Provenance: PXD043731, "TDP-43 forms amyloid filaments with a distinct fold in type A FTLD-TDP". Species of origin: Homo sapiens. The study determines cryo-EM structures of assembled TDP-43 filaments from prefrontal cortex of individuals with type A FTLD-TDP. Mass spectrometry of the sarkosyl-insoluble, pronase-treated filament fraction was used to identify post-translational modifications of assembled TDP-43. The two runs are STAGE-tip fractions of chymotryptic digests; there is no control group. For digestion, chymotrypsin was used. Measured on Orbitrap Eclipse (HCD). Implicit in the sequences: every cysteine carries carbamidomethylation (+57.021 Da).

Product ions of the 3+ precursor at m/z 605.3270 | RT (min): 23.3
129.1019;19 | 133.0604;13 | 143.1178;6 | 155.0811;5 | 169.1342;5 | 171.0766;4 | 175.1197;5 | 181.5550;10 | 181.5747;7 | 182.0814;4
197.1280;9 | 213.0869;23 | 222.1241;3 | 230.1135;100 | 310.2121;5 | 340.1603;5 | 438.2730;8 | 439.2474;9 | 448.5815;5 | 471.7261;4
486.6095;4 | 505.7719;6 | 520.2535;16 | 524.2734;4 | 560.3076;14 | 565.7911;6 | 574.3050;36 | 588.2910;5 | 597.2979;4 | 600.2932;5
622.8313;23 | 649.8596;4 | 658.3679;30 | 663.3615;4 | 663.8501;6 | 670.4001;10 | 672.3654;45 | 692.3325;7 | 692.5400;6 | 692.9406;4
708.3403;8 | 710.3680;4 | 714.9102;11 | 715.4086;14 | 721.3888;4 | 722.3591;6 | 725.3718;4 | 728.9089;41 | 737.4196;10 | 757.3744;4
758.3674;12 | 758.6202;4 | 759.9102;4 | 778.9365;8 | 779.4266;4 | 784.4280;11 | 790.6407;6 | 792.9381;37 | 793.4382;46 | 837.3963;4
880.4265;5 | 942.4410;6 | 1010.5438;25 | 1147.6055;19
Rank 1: KLRSANPQDHPVIQPN
Probability: 99%
Other possibilities: none close
PTMs: none
Elemental formula: C78H128N26O24
Calculated mass: 1812.9595 Da
Cleavages seen: 9 of 15
Peak labels: 133.06: y1; 230.11: y2; 524.27: y9++; 670.40: b6; 1010.54: b9; 505.77: b9++; 1147.61: b10; 574.31: b10++; 622.83: b11++; 672.37: b12++; 728.91: b13++; 792.94: b14++; 213.09: y2-NH3; 340.16: y3-H2O; 565.79: b10-NH3++; 663.36: b12-H2O++; 663.85: b12-NH3++; 784.43: b14-NH3++; 169.13: PV-CO internal; 197.13: PV internal; 310.21: PVI internal; 438.27: PVIQ internal; 793.44: b14++ iso1